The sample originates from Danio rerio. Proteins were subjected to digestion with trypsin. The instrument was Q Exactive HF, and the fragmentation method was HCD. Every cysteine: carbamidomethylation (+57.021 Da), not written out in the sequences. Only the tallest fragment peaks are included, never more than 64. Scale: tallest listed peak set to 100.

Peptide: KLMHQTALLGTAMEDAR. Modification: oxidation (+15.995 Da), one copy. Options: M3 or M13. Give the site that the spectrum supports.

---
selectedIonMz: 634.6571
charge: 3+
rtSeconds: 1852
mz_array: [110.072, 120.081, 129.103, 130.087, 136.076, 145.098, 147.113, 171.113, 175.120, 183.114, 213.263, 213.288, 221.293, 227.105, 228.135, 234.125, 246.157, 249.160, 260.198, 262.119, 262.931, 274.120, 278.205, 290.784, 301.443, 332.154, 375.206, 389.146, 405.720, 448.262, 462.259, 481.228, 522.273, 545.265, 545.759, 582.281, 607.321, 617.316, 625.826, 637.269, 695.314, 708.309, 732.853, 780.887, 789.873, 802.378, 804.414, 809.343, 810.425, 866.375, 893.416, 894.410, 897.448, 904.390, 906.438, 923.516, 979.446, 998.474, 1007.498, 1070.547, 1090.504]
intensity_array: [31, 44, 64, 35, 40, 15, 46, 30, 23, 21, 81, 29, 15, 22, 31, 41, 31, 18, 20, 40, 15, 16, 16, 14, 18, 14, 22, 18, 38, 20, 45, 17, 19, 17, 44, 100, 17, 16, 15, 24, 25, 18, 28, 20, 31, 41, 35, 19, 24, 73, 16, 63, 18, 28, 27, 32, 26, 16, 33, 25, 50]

The modification is located at M13, i.e. KLMHQTALLGTAM(+15.99)EDAR. Placement on M13 fits b8^2 at 462.259, y11^2 at 582.281 and y8 at 866.375; placement on M3 does not.

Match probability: 99%
Peak assignments:
- 110.072: imm(H)
- 175.120: y1
- 246.157: y2
- 405.720: b7^2
- 462.259: b8^2
- 481.228: y9-H2O^2
- 582.281: y11^2
- 637.269: y5
- 708.309: y6
- 809.343: y7
- 810.425: b7
- 866.375: y8
- 923.516: b8
- 979.446: y9